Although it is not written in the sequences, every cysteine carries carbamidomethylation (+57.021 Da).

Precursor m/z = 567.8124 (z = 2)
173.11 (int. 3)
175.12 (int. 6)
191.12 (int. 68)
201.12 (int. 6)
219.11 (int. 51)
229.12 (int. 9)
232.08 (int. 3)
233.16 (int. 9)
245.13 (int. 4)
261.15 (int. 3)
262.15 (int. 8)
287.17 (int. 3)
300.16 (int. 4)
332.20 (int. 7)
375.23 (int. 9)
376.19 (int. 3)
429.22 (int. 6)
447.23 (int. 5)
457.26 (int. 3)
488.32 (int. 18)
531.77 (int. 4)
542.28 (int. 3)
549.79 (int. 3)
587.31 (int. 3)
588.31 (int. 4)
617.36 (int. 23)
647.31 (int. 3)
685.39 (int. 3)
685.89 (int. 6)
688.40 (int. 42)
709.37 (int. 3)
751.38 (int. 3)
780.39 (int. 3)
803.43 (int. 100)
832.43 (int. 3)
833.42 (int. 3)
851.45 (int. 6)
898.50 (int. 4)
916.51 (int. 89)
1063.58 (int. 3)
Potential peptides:
1. AFLDAELLSR (0.99)
Formula: C51H83N13O16; Monoisotopic mass: 1133.6081 Da; Precursor mass error: +1.9 ppm; Explained intensity: 84%; Cleavages seen: 9 of 9; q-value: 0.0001; From protein: Uncharacterized protein (TGME49_297340, S8F8B7); Stretches of unproven order: none
Peaks accounted for: 175.12 y1 | 191.12 a2 | 201.12 internal LS | 219.11 b2 | 229.12 internal LD | 245.13 y2-NH3 | 262.15 y2 | 300.16 internal LDA | 332.20 b3 | 375.23 y3 | 429.22 b4-H2O | 488.32 y4 | 617.36 y5 | 688.40 y6 | 803.43 y7 | 898.50 y8-H2O | 916.51 y8 | 1063.58 y9

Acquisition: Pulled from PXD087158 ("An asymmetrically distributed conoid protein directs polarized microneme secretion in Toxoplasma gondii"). The sample was sourced from Toxoplasma gondii ME49. Experimental condition: extract: streptavidin enrichment of biotinylated proteins, in-gel tryptic digest. Protein digestion was performed with trypsin.